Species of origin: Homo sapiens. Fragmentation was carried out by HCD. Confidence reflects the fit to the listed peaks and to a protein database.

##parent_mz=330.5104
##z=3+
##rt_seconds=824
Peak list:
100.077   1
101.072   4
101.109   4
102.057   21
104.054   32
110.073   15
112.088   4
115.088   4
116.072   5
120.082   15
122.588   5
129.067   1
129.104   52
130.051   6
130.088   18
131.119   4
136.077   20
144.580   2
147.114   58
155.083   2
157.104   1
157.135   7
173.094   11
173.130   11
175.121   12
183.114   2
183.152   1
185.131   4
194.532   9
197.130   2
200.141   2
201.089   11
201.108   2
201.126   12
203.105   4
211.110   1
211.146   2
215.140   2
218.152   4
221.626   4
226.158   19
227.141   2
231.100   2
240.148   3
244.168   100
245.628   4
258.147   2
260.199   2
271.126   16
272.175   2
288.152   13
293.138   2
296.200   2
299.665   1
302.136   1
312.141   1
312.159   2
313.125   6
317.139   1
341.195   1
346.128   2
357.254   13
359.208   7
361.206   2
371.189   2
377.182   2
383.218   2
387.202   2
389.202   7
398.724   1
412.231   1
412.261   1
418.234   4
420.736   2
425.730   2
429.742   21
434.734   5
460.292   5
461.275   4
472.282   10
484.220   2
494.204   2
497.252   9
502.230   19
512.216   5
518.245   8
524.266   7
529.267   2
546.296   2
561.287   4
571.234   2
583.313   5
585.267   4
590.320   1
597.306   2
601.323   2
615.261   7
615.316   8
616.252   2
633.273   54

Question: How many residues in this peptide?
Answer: Its length is 8 residues.

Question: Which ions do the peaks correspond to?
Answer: 101.109 imm. K; 102.057 imm. E; 104.054 imm. M; 112.088 imm. R-NH3; 122.588 y2²⁺; 129.104 y1-H2O; 130.088 y1-NH3; 144.580 b2²⁺; 147.114 y1; 183.152 internal LP-CO; 203.105 internal TE-CO; 211.146 internal LP; 226.158 y2-H2O; 227.141 y2-NH3; 231.100 internal TE; 244.168 y2; 271.126 b2-NH3; 288.152 b2; 317.139 b5²⁺; 346.128 internal TED; 357.254 y3; 361.206 a3; 371.189 b3-H2O; 387.202 internal RTE; 389.202 b3; 420.736 y7-H2O²⁺; 429.742 y7²⁺; 472.282 y4; 502.230 internal RTED; 518.245 b4; 583.313 y5-H2O; 601.323 y5; 615.261 b5-H2O; 616.252 b5-NH3; 633.273 b5

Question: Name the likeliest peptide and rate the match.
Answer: MRTEDLPK
Estimated probability: 99%

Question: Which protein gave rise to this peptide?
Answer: Low affinity immunoglobulin gamma Fc region receptor III-B (FCGR3B, O75015), residues 18 to 25; number of other genes with the same peptide: 1.

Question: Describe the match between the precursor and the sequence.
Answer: Using the theoretical m/z of 330.5077, one obtains an error of +8.3 ppm.

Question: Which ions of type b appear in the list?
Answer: b2, b3, b4 and b5.